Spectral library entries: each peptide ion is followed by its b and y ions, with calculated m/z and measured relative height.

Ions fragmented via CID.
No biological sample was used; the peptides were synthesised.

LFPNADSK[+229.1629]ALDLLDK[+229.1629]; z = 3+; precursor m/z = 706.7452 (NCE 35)
    376.276 -- 0.333 <y1>
    473.295 -- 0.048 <y6^2+>
    491.303 -- 0.429 <y2>
    543.293 -- 0.095 <b5>
    551.808 -- 0.095 <b8^2+>
    587.327 -- 0.143 <b9^2+>
    604.387 -- 0.286 <y3>
    643.869 -- 0.238 <b10^2+>
    658.320 -- 0.048 <b6>
    687.442 -- 0.238 <y8^2+>
    717.471 -- 0.191 <y4>
    730.958 -- 0.095 <y9^2+>
    745.352 -- 0.048 <b7>
    757.924 -- 0.238 <b12^2+>
    788.472 -- 0.191 <y10^2+>
    814.466 -- 0.286 <b13^2+>
    823.990 -- 0.095 <y11^2+>
    832.498 -- 0.333 <y5>
    871.980 -- 0.095 <b14^2+>
    881.012 -- 0.095 <y12^2+>
    929.538 -- 1.000 <y13^2+>
    945.582 -- 0.191 <y6>
    1016.619 -- 0.095 <y7>

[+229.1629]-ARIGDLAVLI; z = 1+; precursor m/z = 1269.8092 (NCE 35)
    415.292 -- 0.030 <y4>
    457.308 -- 0.030 <b2>
    570.393 -- 0.010 <b3>
    627.414 -- 0.030 <b4>
    700.424 -- 0.020 <y7>
    742.441 -- 1.000 <b5>
    855.525 -- 0.030 <b6>
    926.562 -- 0.040 <b7>
    1025.630 -- 0.070 <b8>
    1138.715 -- 0.140 <b9>

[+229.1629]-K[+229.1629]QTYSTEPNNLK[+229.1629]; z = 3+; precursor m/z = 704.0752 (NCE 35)
    358.247 -- 0.010 <b2^2+>
    376.276 -- 0.130 <y1>
    407.753 -- 0.110 <y5^2+>
    408.771 -- 0.050 <b3^2+>
    489.360 -- 0.070 <y2>
    490.302 -- 0.100 <b4^2+>
    533.818 -- 0.090 <b5^2+>
    584.342 -- 0.140 <b6^2+>
    587.428 -- 0.020 <b1>
    603.403 -- 0.070 <y3>
    648.864 -- 1.000 <b7^2+>
    697.390 -- 0.060 <b8^2+>
    717.446 -- 0.040 <y4>
    754.411 -- 0.080 <b9^2+>
    811.433 -- 0.100 <b10^2+>
    814.498 -- 0.500 <y5>
    816.534 -- 0.040 <b3>
    867.975 -- 0.080 <b11^2+>
    943.541 -- 0.040 <y6>
    979.598 -- 0.030 <b4>
    1044.589 -- 0.030 <y7>
    1066.630 -- 0.020 <b5>
    1131.621 -- 0.020 <y8>
    1167.677 -- 0.020 <b6>
    1296.720 -- 0.110 <b7>

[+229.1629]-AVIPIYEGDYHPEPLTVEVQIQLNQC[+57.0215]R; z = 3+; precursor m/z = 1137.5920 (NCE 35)
    400.276 -- 0.240 <b2>
    463.208 -- 0.080 <y3>
    513.360 -- 0.600 <b3>
    530.272 -- 0.120 <y8^2+>
    577.251 -- 0.120 <y4>
    610.413 -- 0.040 <b4>
    644.327 -- 0.040 <y10^2+>
    690.335 -- 0.120 <y5>
    693.862 -- 0.040 <y11^2+>
    723.497 -- 0.360 <b5>
    744.385 -- 0.360 <y12^2+>
    792.917 -- 0.160 <b12^2+>
    818.394 -- 0.280 <y6>
    849.454 -- 0.200 <y14^2+>
    857.438 -- 0.600 <b13^2+>
    886.560 -- 0.360 <b6>
    905.964 -- 0.200 <b14^2+>
    913.975 -- 0.120 <y15^2+>
    931.478 -- 0.200 <y7>
    962.506 -- 0.640 <b15^2+>
    1013.030 -- 0.200 <b16^2+>
    1015.603 -- 0.320 <b7>
    1031.031 -- 0.240 <y17^2+>
    1059.536 -- 0.480 <y8>
    1062.564 -- 0.280 <b17^2+>
    1072.624 -- 0.560 <b8>
    1112.563 -- 0.720 <y18^2+>
    1158.605 -- 0.240 <y9>
    1170.076 -- 0.120 <y19^2+>
    1176.620 -- 0.120 <b19^2+>
    1187.651 -- 1.000 <b9>
    1198.587 -- 0.160 <y20^2+>
    1240.649 -- 0.280 <b20^2+>
    1263.108 -- 0.120 <y21^2+>
    1287.647 -- 0.400 <y10>
    1297.191 -- 0.160 <b21^2+>
    1344.640 -- 0.160 <y22^2+>
    1350.714 -- 0.760 <b10>
    1361.220 -- 0.120 <b22^2+>
    1386.716 -- 0.240 <y11>
    1401.182 -- 0.080 <y23^2+>
    1417.763 -- 0.120 <b23^2+>
    1449.708 -- 0.520 <y24^2+>
    1474.784 -- 0.080 <b24^2+>
    1487.773 -- 0.600 <b11>
    1506.250 -- 0.120 <y25^2+>
    1538.813 -- 0.080 <b25^2+>
    1555.784 -- 0.080 <y26^2+>
    1584.826 -- 0.080 <b12>
    1600.848 -- 0.080 <y13>
    1618.829 -- 0.120 <b26^2+>
    1697.900 -- 0.520 <y14>
    1713.869 -- 0.080 <b13>
    1826.943 -- 0.120 <y15>
    1923.996 -- 0.640 <y16>

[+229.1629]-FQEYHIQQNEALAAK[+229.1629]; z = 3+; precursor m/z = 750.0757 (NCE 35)
    376.276 -- 0.350 <y1>
    377.239 -- 0.070 <b1>
    447.313 -- 0.650 <y2>
    505.297 -- 0.030 <b2>
    518.350 -- 1.000 <y3>
    524.277 -- 0.150 <b6^2+>
    537.311 -- 0.030 <y8^2+>
    588.306 -- 0.310 <b7^2+>
    601.341 -- 0.010 <y9^2+>
    631.434 -- 0.630 <y4>
    634.340 -- 0.330 <b3>
    652.335 -- 0.350 <b8^2+>
    657.883 -- 0.040 <y10^2+>
    702.471 -- 0.540 <y5>
    709.357 -- 0.260 <b9^2+>
    726.412 -- 0.070 <y11^2+>
    773.878 -- 0.520 <b10^2+>
    797.403 -- 0.240 <b4>
    809.397 -- 0.870 <b11^2+>
    831.514 -- 0.190 <y6>
    865.939 -- 0.540 <b12^2+>
    901.457 -- 0.450 <b13^2+>
    934.462 -- 0.280 <b5>
    936.976 -- 0.210 <b14^2+>
    945.557 -- 0.240 <y7>
    1047.546 -- 0.390 <b6>
    1073.615 -- 0.160 <y8>
    1175.605 -- 0.090 <b7>
    1201.674 -- 0.110 <y9>
    1303.663 -- 0.020 <b8>
    1314.758 -- 0.030 <y10>

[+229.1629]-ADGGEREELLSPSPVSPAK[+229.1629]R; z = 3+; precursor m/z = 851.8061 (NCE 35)
    301.207 -- 0.102 <b1>
    350.737 -- 0.061 <y4^2+>
    394.253 -- 0.020 <y5^2+>
    408.214 -- 0.041 <b6^2+>
    416.234 -- 0.347 <b2>
    443.787 -- 0.041 <y6^2+>
    472.735 -- 0.082 <b7^2+>
    473.256 -- 0.122 <b3>
    492.314 -- 0.143 <y7^2+>
    530.277 -- 0.082 <b4>
    532.377 -- 0.020 <y2>
    535.830 -- 0.061 <y8^2+>
    537.257 -- 0.224 <b8^2+>
    584.356 -- 0.265 <y9^2+>
    593.799 -- 0.102 <b9^2+>
    603.414 -- 0.061 <y3>
    627.872 -- 0.224 <y10^2+>
    650.341 -- 0.245 <b10^2+>
    659.320 -- 0.204 <b5>
    684.414 -- 0.265 <y11^2+>
    693.857 -- 0.612 <b11^2+>
    700.467 -- 0.184 <y4>
    740.956 -- 0.245 <y12^2+>
    742.383 -- 0.143 <b12^2+>
    785.899 -- 0.408 <b13^2+>
    787.499 -- 0.286 <y5>
    805.477 -- 0.184 <y13^2+>
    815.421 -- 0.122 <b6>
    834.426 -- 0.286 <b14^2+>
    869.999 -- 0.061 <y14^2+>
    883.960 -- 0.143 <b15^2+>
    886.567 -- 0.061 <y6>
    927.476 -- 0.102 <b16^2+>
    944.464 -- 0.102 <b7>
    948.049 -- 0.347 <y15^2+>
    976.002 -- 0.102 <b17^2+>
    983.620 -- 0.306 <y7>
    1011.521 -- 0.041 <b18^2+>
    1012.570 -- 0.061 <y16^2+>
    1041.081 -- 0.061 <y17^2+>
    1069.592 -- 1.000 <y18^2+>
    1070.652 -- 0.367 <y8>
    1073.506 -- 0.122 <b8>
    1127.105 -- 0.082 <y19^2+>
    1167.705 -- 0.388 <y9>
    1186.590 -- 0.061 <b9>
    1190.150 -- 0.653 <b19^2+>
    1254.737 -- 0.122 <y10>
    1299.674 -- 0.061 <b10>
    1367.821 -- 0.041 <y11>
    1386.706 -- 0.122 <b11>
    1480.905 -- 0.061 <y12>
    1570.791 -- 0.041 <b13>

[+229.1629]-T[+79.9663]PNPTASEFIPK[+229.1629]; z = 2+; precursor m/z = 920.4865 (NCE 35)
    376.276 -- 0.050 <y1>
    411.184 -- 0.300 <b1>
    473.328 -- 0.810 <y2>
    586.413 -- 0.060 <y3>
    622.280 -- 0.170 <b3>
    715.398 -- 0.020 <y11^2+>
    733.481 -- 0.100 <y4>
    820.380 -- 0.020 <b5>
    862.524 -- 0.340 <y5>
    891.417 -- 0.050 <b6>
    949.556 -- 0.090 <y6>
    1020.593 -- 0.060 <y7>
    1107.492 -- 0.040 <b8>
    1121.640 -- 0.010 <y8>
    1218.693 -- 0.270 <y9>
    1254.561 -- 0.070 <b9>
    1332.736 -- 0.020 <y10>
    1367.645 -- 0.410 <b10>
    1429.789 -- 1.000 <y11>